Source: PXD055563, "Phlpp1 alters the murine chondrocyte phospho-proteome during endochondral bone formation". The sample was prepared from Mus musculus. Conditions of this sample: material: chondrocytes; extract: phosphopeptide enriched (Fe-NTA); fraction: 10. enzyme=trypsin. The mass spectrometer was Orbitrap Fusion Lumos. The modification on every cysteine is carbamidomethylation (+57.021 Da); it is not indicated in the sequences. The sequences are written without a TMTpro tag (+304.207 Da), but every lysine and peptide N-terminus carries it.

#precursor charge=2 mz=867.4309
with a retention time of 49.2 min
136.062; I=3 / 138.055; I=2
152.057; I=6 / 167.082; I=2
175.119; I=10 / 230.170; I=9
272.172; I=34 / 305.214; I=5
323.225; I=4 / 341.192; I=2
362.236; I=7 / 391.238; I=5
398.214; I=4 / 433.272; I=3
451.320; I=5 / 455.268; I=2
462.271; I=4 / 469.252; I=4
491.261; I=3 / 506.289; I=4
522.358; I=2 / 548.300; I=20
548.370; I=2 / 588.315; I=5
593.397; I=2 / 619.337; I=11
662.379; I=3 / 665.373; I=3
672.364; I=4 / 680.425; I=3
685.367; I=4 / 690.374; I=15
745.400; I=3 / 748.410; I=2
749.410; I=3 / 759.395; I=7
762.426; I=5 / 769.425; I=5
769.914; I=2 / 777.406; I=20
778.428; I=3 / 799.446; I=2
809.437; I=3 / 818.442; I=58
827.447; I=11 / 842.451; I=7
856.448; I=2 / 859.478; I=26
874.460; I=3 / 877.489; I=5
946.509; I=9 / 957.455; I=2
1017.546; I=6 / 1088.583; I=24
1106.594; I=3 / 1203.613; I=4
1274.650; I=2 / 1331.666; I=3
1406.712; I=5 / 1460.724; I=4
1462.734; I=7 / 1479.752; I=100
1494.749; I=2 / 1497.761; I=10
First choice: GADAASPPPVAGS(+79.97)PR (0.99)
Molecular formula: C65[13C]7H118N19[15N]2O26P
Monoisotopic mass: 1732.8470 Da
Precursor error: +0.1 ppm
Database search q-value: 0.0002
Order taken from the database: P8-S13
Matched peaks:
175.119,y1
272.172,y2
957.455,y9
362.236,b1
433.272,b2
548.300,b3
619.337,b4
690.374,b5
777.406,b6
874.460,b7
341.192,y3-H3PO4
398.214,y4-H3PO4
469.252,y5-H3PO4
665.373,y7-H3PO4
762.426,y8-H3PO4
859.478,y9-H3PO4
946.509,y10-H3PO4
1017.546,y11-H3PO4
1088.583,y12-H3PO4
1203.613,y13-H3PO4
1274.650,y14-H3PO4
672.364,b5-H2O
759.395,b6-H2O
856.448,b7-H2O
662.379,a5
749.410,a6
818.442,precursor-H3PO4^2
462.271,int(PPPVA)
305.214,tag ion